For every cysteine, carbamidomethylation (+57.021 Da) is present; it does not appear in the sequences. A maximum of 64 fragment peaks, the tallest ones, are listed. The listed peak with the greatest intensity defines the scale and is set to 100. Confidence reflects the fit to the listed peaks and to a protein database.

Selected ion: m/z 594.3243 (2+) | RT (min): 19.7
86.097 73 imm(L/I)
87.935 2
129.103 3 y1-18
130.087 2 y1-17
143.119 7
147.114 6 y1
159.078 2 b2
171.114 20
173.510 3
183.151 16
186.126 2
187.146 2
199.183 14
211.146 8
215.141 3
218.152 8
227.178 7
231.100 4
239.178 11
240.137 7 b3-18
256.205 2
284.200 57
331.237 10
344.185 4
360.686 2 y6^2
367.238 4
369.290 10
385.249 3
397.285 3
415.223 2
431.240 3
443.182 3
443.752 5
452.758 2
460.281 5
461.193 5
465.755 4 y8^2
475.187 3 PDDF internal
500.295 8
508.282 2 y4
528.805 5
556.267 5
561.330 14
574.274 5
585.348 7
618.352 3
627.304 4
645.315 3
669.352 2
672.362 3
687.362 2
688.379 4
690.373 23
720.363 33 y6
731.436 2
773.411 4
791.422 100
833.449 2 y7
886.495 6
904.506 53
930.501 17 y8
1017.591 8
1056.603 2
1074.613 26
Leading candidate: ASVPIPDDFVK
ID confidence: very strong
Mods: none | Formula: C55H86N12O17 | Error: +9.0 ppm | Bonds covered: 6 of 10 | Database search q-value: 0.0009 | Residues the ladder does not order: A1-S2, P6-D7, D8-V10

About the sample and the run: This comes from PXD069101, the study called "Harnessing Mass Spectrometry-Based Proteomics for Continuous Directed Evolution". Biological source: Saccharomyces cerevisiae. Sample conditions: method: nano C18 LC, Orbitrap Fusion DDA, label-free. Protein cleavage by trypsin. MS/MS fragmentation: HCD.